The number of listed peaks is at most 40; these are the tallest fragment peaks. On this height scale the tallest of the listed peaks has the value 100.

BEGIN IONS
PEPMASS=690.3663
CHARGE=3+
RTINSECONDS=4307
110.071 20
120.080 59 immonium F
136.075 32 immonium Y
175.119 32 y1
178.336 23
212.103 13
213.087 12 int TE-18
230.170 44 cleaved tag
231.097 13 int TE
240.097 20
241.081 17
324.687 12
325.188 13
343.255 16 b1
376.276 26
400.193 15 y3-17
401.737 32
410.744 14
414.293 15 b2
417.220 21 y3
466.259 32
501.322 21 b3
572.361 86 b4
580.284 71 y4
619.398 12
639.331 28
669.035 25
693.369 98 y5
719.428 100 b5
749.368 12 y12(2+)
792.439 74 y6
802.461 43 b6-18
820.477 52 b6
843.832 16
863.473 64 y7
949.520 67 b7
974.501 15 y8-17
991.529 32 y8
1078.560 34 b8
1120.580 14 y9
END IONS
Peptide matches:
* [TMT6plex]-LASAFTEEQAVLYNQR (very high)
Modified residues: a TMT 6/10/11-plex tag on the N-terminus | Chemical formula: C89[13C]4H146N23[15N]O29 | Precursor mass error: -1.0 ppm | Explained intensity: 77% | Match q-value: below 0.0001 | Protein match: Signal recognition particle subunit SRP68 (SRP68, Q9UHB9) | Species: Homo sapiens

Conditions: The origin of the sample is Homo sapiens. Proteolysis was carried out with trypsin. The mass spectrometer used was Orbitrap Fusion Lumos, with HCD as the fragmentation method.